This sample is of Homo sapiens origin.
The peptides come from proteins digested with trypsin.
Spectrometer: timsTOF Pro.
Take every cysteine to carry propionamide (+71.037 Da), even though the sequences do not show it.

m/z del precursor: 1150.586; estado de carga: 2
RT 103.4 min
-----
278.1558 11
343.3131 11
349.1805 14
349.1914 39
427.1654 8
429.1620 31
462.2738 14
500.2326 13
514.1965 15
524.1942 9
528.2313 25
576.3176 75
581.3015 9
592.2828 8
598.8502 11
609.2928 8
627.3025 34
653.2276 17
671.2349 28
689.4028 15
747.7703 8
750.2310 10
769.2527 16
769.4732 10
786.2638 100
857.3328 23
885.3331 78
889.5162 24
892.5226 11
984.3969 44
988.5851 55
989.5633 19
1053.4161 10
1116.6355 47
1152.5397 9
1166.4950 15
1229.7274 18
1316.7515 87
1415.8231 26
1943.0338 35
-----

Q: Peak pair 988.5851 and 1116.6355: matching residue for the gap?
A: The interval measures 128.0504 and matches glutamine (Q), residue mass 128.0586.

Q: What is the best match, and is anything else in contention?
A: (-17.03)-QDMPSEDVVSLQVSLINLAMK - high, 99%

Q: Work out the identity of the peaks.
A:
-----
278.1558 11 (y2+)
343.3131 11 (?)
349.1805 14 (?)
349.1914 39 (y3+)
427.1654 8 (?)
429.1620 31 (PSED internal)
462.2738 14 (y4+)
500.2326 13 (?)
514.1965 15 (?)
524.1942 9 (?)
528.2313 25 (PSEDV internal)
576.3176 75 (y5+)
581.3015 9 (?)
592.2828 8 (?)
598.8502 11 (?)
609.2928 8 (?)
627.3025 34 (PSEDVV internal)
653.2276 17 (b6-H2O+)
671.2349 28 (b6+)
689.4028 15 (y6+)
747.7703 8 (?)
750.2310 10 (?)
769.2527 16 (?)
769.4732 10 (?)
786.2638 100 (b7+)
857.3328 23 (a8+)
885.3331 78 (b8+)
889.5162 24 (y8+)
892.5226 11 (?)
984.3969 44 (b9+)
988.5851 55 (y9+)
989.5633 19 (?)
1053.4161 10 (b10-H2O+)
1116.6355 47 (y10+)
1152.5397 9 (?)
1166.4950 15 (b11-H2O+)
1229.7274 18 (y11+)
1316.7515 87 (y12+)
1415.8231 26 (y13+)
1943.0338 35 (y18+)
-----

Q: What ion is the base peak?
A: You are looking at b7+ at m/z 786.2638, which corresponds to the first 7 residues (QDMPSED), charge 1+.

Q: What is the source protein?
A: Vacuolar protein sorting-associated protein 35 (VPS35, Q96QK1), residues 340 to 360.